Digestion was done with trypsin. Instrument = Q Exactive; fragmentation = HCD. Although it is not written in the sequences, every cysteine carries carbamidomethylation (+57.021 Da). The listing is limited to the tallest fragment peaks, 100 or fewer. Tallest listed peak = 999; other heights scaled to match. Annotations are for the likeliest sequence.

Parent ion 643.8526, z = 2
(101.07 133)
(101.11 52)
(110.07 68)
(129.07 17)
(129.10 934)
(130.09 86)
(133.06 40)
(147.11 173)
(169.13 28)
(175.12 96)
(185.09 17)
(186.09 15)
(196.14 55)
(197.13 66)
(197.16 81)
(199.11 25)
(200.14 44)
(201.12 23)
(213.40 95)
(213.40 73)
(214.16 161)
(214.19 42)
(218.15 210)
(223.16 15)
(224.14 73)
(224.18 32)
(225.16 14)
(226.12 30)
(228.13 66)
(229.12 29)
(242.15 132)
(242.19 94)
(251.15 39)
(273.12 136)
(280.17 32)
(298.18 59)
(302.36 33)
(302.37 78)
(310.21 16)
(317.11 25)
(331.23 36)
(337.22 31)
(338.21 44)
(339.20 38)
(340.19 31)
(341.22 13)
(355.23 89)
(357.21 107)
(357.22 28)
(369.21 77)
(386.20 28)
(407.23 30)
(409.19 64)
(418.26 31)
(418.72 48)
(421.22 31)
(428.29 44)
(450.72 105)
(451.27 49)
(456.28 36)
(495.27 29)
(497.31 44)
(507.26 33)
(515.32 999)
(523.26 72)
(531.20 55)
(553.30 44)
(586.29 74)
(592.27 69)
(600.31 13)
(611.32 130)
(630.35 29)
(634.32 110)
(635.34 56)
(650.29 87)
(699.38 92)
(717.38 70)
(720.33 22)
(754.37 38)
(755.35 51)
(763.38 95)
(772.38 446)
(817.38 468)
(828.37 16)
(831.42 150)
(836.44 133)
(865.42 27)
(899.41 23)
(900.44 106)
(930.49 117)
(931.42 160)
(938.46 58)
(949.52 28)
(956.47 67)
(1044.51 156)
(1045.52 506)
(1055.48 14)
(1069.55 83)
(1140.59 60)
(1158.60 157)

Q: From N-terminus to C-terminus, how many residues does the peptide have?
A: Residues: 12.

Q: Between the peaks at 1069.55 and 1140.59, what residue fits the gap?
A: Here the gap is 71.04, a match for alanine (A) with its residue mass of 71.04.

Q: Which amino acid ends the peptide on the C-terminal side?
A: Lysine, K.

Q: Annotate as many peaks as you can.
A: y1+ at 147.11 | y2+ at 218.15 | y3+ at 331.23 | y4+ at 418.26 | y5+ at 515.32 | y6+ at 630.35 | y7+ at 717.38 | y8+ at 831.42 | y9+ at 930.49 | y10+ at 1045.52 | y10++ at 523.26 | y11+ at 1158.60 | b2+ at 242.19 | b3+ at 357.21 | b4+ at 456.28 | b7+ at 772.38 | b9+ at 956.47 | b10+ at 1069.55 | b11+ at 1140.59 | y1-H2O+ at 129.10 | y1-NH3+ at 130.09 | y2-H2O+ at 200.14 | y2-NH3+ at 201.12 | y5-H2O+ at 497.31 | b2-H2O+ at 224.18 | b2-NH3+ at 225.16 | b3-H2O+ at 339.20 | b3-NH3+ at 340.19 | b5-NH3+ at 553.30 | b7-H2O+ at 754.37 | b7-NH3+ at 755.35 | b9-H2O+ at 938.46 | a1+ at 101.11 | a2+ at 214.19 | a4+ at 428.29 | parent-NH3++ at 635.34 | int(PS) at 185.09 | int(ID) at 229.12 | int(PSL-H2O) at 280.17 | int(PSL) at 298.18 | int(NSD) at 317.11 | int(PSLA) at 369.21

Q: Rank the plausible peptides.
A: KIDVNSDPSLAK [0.99]

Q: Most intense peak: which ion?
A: Ion y5+ is the peak at m/z 515.32: the last 5 residues (PSLAK), charge 1+.

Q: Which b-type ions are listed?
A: b2, b3, b4, b7, b9, b10 and b11.

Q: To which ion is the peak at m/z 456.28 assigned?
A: It is b4+ at m/z 456.28: the first 4 residues (KIDV), charge 1+.

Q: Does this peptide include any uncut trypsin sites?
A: The count is 1, after K1.